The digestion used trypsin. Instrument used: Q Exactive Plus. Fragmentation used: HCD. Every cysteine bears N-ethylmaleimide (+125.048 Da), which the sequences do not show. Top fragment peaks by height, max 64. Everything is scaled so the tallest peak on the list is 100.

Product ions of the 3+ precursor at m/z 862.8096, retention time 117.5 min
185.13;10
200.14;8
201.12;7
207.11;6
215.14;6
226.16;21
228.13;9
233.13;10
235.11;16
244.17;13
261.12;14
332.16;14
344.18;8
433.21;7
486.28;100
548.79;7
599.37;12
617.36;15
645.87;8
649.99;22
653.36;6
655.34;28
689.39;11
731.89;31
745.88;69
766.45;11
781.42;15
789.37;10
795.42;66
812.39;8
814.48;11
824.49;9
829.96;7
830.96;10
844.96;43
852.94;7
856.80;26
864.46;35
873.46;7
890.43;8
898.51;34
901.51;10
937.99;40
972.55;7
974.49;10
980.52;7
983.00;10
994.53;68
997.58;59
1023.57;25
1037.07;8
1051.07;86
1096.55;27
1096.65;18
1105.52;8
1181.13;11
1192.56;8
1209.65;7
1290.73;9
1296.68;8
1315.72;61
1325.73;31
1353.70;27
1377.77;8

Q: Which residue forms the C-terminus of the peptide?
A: K = lysine.

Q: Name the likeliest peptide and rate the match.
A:
* R[Label:13C(6)15N(4)]AASTVGLGGTDLSGHVVGELLPYAK[Label:13C(6)15N(2)]: high, 99%

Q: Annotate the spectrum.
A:
y4 486.28
b22++ 1051.07
b16++ 745.88
b21++ 994.53
b17++ 795.42
y9 997.58
b18++ 844.96
b20++ 937.99
b19-H2O++ 864.46
y8 898.51
b15 1353.70
prec-H2O+++ 856.80
y2 226.16
y10 1096.65
YA internal 235.11
y11++ 617.36
PYA internal 332.16
PY internal 261.12
y5 599.37
y13++ 689.39
b24++ 1181.13
b8 766.45
PY-CO internal 233.13
GLG internal 228.13
y12 1290.73
b14 1296.68
y12++ 645.87
y13 1377.77
y21-NH3++ 1037.07
b13 1209.65
TV internal 201.12
b19++ 873.46
b12++ 548.79
b7 653.36
YA-CO internal 207.11